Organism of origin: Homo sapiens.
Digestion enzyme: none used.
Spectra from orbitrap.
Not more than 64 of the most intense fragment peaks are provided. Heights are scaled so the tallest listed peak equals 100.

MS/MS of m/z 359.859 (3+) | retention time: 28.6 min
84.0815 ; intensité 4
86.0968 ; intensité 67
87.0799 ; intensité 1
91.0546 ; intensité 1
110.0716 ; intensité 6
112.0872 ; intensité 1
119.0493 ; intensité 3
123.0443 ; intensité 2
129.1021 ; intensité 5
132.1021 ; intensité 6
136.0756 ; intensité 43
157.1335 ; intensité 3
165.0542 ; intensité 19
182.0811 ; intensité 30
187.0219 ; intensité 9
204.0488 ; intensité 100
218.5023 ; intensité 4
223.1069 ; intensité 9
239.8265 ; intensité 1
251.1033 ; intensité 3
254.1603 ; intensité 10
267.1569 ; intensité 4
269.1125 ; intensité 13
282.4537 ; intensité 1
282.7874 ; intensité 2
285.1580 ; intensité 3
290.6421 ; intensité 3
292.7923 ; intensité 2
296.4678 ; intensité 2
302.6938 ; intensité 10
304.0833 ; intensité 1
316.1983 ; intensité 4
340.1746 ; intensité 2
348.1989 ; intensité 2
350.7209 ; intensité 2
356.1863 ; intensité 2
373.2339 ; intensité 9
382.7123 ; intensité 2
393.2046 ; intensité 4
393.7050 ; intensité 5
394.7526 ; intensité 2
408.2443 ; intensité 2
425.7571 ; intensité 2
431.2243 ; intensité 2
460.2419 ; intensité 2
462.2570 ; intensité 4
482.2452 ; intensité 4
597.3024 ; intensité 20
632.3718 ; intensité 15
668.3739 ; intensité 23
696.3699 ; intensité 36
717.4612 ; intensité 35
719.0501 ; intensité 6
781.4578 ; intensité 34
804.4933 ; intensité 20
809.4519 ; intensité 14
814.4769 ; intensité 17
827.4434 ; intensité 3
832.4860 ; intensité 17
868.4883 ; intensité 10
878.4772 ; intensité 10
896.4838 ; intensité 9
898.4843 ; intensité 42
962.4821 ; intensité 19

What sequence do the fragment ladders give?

The neutral mass calculated from the precursor m/z 359.859 and charge 3+ is 1076.555 Da.

b ladder, read from the N-terminal end, beginning with a proton (1.007):
b ion 460.2419: +459.2346 = residues not identified by this step
b ion 597.3024: +137.0605 = H
b ion 696.3699: +99.0675 = V
b ion 809.4519: +113.0820 = L/I
b ion 896.4838: +87.0319 = S
Beyond the last b ion, up to the whole peptide (MH+, less water): 163.07 = Y

The steps fix <459.2346>HVLSY, where a mass stands for residues that they leave open. Mass does not tell L from I, so L stands for either.

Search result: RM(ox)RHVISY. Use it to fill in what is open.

Gap 459.2346 -> RM(ox)R (459.238)
The whole peptide comes to 1076.555 Da, against 1076.555 measured.

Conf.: 99%
Fragment matches:
86.0968: L/I immonium
110.0716: H immonium
112.0872: R-NH3 immonium
136.0756: Y immonium
182.0811: y1
251.1033: y2-H2O
269.1125: y2
290.6421: b4-NH3²⁺
340.1746: b5-NH3²⁺
460.2419: b3
597.3024: b4
632.3718: b5-CH4SO
668.3739: a5
696.3699: b5
781.4578: a6
809.4519: b6
832.4860: b7-CH4SO
868.4883: a7
878.4772: b7-H2O
896.4838: b7